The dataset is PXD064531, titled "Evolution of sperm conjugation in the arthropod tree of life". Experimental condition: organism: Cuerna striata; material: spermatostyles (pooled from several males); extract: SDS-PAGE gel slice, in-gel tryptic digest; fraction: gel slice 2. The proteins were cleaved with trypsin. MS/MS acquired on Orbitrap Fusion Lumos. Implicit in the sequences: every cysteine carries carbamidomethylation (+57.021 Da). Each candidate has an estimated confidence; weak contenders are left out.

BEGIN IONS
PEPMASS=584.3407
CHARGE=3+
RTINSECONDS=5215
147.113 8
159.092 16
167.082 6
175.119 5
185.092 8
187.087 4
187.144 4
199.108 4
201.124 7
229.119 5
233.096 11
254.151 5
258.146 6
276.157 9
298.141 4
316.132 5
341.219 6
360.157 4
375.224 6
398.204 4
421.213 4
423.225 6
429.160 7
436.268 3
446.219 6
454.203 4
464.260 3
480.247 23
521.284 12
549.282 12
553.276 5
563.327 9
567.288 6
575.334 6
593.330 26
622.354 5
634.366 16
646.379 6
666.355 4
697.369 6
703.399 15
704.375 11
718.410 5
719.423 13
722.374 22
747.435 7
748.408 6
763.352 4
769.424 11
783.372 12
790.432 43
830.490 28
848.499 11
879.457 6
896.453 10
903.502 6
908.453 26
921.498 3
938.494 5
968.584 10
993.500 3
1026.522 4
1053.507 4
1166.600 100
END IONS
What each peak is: y(1) +K 147.113, y(2) +E 276.157, y(3) +V 375.224, y(5) +SL 575.334, y(6) +A 646.379, y(7) +G 703.399, y(8) +S 790.432, b(4) 464.260, b(5) +G 521.284, b(6) +I 634.366, b(8) +LT 848.499, y(2)-H2O 258.146, b(8)-H2O 830.490, a(4) 436.268
Proposed sequence: VNLHGILTISGASLVEK
Probability: 0.99
Mods: none; Monoisotopic mass: 1749.9989 Da; Mass error: +0.8 ppm; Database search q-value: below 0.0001; Observed mass: 1750.000 Da; Residues the ladder does not order: V1-H4, L7-T8, S13-L14
Likely co-fragmented peptide: EMWEIGFEK, 2+, precursor 584.77. Ions: y(3) 423.225, y(4) 480.247, y(5) 593.330, y(6) 722.374, y(7) 908.453